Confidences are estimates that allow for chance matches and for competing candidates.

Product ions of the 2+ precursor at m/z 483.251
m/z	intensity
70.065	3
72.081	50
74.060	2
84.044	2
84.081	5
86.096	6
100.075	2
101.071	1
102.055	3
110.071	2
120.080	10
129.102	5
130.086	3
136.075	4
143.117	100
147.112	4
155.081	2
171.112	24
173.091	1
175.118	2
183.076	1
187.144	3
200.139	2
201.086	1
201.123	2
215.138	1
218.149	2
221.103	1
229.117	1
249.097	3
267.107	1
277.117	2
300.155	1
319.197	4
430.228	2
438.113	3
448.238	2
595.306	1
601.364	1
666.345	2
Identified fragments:
147.112	y_1
218.149	y_2
319.197	y_3
448.238	y_4
595.306	y_5
666.345	y_6
171.112	b_2
300.155	b_3
129.102	y_1-H2O
130.086	y_1-NH3
200.139	y_2-H2O
201.123	y_2-NH3
430.228	y_4-H2O
143.117	a_2
155.081	internal TA-H2O
173.091	internal TA
183.076	internal EA-H2O
201.086	internal EA
229.117	internal VE
277.117	internal FE
72.081	imm. V
74.060	imm. T
84.044	imm. E-H2O
84.081	imm. K-NH3
102.055	imm. E
120.080	imm. F
Matches:
1) AVEAFETAK - 0.99
Mods: none
Formula: C43H68N10O15
Monoisotopic mass: 964.4866 Da
Cleavages seen: 7 of 8
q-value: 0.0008
Precursor neutral mass: 964.487 Da
Order not shown by the fragments: A1-V2

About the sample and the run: Conditions of this sample: genotype: wild type. The protease here was trypsin. MS2 fragmentation method: HCD.